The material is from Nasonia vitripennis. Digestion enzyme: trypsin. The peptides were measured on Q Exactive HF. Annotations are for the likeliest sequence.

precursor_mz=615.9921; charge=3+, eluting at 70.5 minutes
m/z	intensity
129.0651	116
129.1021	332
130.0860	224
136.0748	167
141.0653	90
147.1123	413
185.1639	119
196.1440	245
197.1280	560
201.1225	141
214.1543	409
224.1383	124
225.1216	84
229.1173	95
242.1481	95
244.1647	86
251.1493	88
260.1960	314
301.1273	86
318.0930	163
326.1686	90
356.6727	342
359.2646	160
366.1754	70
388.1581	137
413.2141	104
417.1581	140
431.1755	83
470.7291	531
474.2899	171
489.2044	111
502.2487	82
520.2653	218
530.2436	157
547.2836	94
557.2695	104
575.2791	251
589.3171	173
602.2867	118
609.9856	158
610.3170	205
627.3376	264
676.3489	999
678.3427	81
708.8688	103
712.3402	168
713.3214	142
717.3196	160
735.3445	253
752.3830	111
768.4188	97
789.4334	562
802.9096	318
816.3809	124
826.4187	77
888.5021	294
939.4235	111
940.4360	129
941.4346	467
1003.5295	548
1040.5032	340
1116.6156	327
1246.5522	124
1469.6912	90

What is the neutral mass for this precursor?
By the relation M = (m/z − 1.00728) × 3, M is 1844.954 Da.

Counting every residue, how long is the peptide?
The peptide has 16 residues.

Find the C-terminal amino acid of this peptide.
Lysine (K).

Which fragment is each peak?
mz,ion
147.1123,y1
260.1960,y2
359.2646,y3
474.2899,y4
589.3171,y5
676.3489,y6
789.4334,y7
888.5021,y8
1003.5295,y9
1116.6156,y10
627.3376,y11++
708.8688,y12++
752.3830,y13++
802.9096,y14++
242.1481,b2
129.1021,y1-H2O
130.0860,y1-NH3
224.1383,b2-H2O
225.1216,b2-NH3
326.1686,b3-NH3
575.2791,b5-H2O
712.3402,b6-H2O
713.3214,b6-NH3
356.6727,b6-H2O++
413.2141,b7-H2O++
941.4346,b8-NH3
470.7291,b8-H2O++
1040.5032,b9-NH3
520.2653,b9-H2O++
1469.6912,b13-H2O
735.3445,b13-H2O++
214.1543,a2
609.9856,prec-H2O+++
610.3170,prec-NH3+++
201.1225,int. LS
229.1173,int. LD
251.1493,int. HL
301.1273,int. YH
318.0930,int. SDD
366.1754,int. HLD
388.1581,int. SYH
417.1581,int. SDDV
431.1755,int. LSDD
489.2044,int. TSYH
136.0748,Y immonium

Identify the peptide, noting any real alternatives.
QLTSYHLDVLSDDVIK
ID confidence: 99%
Alternative assignments: none in contention

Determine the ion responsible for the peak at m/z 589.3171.
The peak at m/z 589.3171 is y5: the last 5 residues (DDVIK), charge 1+.